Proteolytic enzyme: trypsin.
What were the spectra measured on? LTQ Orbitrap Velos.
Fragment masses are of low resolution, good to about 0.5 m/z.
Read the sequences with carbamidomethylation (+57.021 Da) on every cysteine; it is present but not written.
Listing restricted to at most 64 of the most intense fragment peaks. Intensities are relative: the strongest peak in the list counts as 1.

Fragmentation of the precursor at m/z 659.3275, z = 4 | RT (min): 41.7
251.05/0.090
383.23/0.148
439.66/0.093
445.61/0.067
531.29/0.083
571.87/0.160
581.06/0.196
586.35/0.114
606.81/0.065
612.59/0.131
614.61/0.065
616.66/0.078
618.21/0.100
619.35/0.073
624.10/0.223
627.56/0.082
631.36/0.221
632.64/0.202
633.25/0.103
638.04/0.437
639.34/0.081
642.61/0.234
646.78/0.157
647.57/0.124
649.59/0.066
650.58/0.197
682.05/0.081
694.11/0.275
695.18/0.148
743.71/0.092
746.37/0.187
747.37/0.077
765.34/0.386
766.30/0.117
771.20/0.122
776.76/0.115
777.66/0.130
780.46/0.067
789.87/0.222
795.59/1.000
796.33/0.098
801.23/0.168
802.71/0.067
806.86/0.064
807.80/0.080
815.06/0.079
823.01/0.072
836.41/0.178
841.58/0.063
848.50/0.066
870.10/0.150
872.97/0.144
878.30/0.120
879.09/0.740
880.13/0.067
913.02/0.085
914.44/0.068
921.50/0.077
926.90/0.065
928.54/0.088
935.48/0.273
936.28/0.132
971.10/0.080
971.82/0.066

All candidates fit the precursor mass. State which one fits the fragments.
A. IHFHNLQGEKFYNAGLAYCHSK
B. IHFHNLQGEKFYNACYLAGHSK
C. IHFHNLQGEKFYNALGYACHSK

A
The matched b and y ions number 21 for A, 11 for B and 14 for C.

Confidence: very strong
Fragment annotation:
531.29  y4
694.11  y5
765.34  y6
383.23  y6^2
878.30  y7
935.48  y8
642.61  y11^2
872.97  y15^2
795.59  y20^3
251.05  b2
815.06  b13^2
879.09  b15^2
971.10  b17^2
631.36  b5-H2O
870.10  b15-H2O^2
695.18  y5 isotope
766.30  y6 isotope
936.28  y8 isotope